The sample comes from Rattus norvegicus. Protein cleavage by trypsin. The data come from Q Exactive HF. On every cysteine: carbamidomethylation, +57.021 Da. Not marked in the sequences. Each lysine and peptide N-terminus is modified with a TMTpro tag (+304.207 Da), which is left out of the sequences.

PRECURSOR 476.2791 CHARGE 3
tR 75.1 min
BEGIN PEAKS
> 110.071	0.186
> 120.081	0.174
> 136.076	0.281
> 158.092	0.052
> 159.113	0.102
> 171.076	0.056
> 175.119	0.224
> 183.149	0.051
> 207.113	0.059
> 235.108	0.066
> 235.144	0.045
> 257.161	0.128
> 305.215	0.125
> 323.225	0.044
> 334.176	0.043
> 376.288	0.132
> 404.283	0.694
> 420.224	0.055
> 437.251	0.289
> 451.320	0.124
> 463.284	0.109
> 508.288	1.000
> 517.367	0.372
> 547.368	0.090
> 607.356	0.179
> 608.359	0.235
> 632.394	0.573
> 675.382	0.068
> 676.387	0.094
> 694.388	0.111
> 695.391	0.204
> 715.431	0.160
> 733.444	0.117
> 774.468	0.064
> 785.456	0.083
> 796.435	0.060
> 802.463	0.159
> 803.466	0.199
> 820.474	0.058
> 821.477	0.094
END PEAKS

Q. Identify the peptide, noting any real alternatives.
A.
1. VLDTSVAYVR [very strong, 99%]

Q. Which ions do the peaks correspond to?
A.
ion	m/z
Y immonium	136.076
y1-NH3	158.092
y1	175.119
AY-CO internal	207.113
AY internal	235.108
y2-NH3	257.161
tag ion	305.215
VAY internal	334.176
a1	376.288
b1	404.283
y3-NH3	420.224
y3	437.251
y4	508.288
b2	517.367
y5	607.356
b3	632.394
y6	694.388
b4-H2O	715.431
b4	733.444
b5-H2O	802.463
b5	820.474

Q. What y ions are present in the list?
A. y1, y3, y4, y5 and y6.

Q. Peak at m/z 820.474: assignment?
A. m/z 820.474 is assigned as b5, that is, the first 5 residues (VLDTS), charge 1+.